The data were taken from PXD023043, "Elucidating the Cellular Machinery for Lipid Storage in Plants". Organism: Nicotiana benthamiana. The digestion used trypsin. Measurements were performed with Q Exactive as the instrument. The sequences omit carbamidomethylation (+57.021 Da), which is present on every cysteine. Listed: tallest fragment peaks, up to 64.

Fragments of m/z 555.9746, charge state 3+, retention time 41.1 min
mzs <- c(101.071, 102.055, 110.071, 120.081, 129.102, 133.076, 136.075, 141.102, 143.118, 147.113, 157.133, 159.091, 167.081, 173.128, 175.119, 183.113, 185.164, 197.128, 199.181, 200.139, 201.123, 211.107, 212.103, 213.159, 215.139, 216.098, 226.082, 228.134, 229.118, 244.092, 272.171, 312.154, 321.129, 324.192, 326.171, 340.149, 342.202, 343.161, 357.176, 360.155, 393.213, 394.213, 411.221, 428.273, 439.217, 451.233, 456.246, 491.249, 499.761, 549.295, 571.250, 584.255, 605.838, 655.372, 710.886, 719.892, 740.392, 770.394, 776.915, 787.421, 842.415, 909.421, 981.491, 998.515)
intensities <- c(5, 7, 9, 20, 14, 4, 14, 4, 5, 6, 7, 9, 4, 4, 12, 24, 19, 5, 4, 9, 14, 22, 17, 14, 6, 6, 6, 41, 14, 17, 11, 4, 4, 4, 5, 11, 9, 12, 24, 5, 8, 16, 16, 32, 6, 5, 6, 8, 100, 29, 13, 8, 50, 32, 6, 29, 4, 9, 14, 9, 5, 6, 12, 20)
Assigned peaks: [(102.055, "imm E"), (120.081, "imm F"), (175.119, "y1"), (185.164, "VL-CO internal"), (197.128, "VP internal"), (200.139, "a2"), (201.123, "EV-CO internal"), (211.107, "b2-NH3"), (212.103, "PN internal"), (213.159, "VL internal"), (216.098, "NE-CO internal"), (226.082, "NE-H2O internal"), (228.134, "b2"), (229.118, "EV internal"), (244.092, "NE internal"), (272.171, "y2"), (324.192, "EVL-H2O internal"), (340.149, "b3-NH3"), (342.202, "EVL internal"), (343.161, "NEV internal"), (357.176, "b3"), (360.155, "PFD internal"), (394.213, "y6²⁺"), (428.273, "y3"), (439.217, "b4-NH3"), (451.233, "y7²⁺"), (456.246, "b4"), (491.249, "y8-NH3²⁺"), (499.761, "y8²⁺"), (549.295, "y9²⁺"), (571.250, "PNPFD internal"), (605.838, "y10²⁺"), (655.372, "y11²⁺"), (710.886, "y12-H2O²⁺"), (719.892, "y12²⁺"), (770.394, "y6-NH3"), (776.915, "y13²⁺"), (787.421, "y6"), (981.491, "y8-NH3"), (998.515, "y8")]
First choice: LNEVLVPNPFDRPR, 99%
Calculated monoisotopic mass: 1664.8998 Da
Matched intensity: 80%
Neutral mass: 1664.902 Da
Order not shown by the fragments: P9-D11